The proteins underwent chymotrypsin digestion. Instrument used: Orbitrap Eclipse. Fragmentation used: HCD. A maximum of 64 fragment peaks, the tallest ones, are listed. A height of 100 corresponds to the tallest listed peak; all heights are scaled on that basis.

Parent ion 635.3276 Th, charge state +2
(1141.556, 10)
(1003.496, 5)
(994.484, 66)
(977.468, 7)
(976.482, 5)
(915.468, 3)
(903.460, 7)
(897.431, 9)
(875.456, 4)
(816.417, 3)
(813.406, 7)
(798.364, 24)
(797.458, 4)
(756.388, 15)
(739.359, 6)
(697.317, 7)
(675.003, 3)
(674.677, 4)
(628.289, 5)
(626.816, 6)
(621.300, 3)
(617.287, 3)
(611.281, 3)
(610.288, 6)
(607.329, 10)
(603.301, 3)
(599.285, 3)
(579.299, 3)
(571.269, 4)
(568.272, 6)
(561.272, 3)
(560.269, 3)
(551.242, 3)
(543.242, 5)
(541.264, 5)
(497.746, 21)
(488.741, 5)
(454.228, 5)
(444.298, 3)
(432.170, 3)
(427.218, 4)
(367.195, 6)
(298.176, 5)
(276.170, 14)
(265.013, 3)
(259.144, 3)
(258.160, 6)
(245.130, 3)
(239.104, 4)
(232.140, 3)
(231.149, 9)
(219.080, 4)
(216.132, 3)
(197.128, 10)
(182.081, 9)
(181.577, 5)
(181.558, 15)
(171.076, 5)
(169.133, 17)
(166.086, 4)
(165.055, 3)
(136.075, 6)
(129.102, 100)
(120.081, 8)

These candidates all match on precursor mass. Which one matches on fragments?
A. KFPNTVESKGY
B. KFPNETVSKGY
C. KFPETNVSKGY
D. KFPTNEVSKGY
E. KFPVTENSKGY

Answer: E (KFPVTENSKGY).

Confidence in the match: 99%
Interpreted peaks: 994.484 [y9] | 798.364 [y7] | 497.746 [y9++] | 169.133 [internal PV-CO] | 276.170 [b2] | 1141.556 [y10] | 197.128 [internal PV] | 182.081 [y1] | 897.431 [y8] | 120.081 [F immonium] | 977.468 [y9-NH3] | 697.317 [y6] | 903.460 [b8] | 258.160 [b2-H2O] | 626.816 [parent-NH3++] | 136.075 [Y immonium] | 367.195 [y3] | 568.272 [y5] | 488.741 [y9-H2O++] | 541.264 [internal PVTEN] | 298.176 [internal PVT] | 628.289 [internal PVTENS] | 454.228 [y4] | 976.482 [y9-H2O] | 427.218 [internal PVTE] | 571.269 [y10++] | 875.456 [a8] | 239.104 [y2] | 216.132 [internal SK] | 259.144 [b2-NH3] | 816.417 [b7] | 432.170 [internal TENS] | 245.130 [internal FP] | 551.242 [y5-NH3]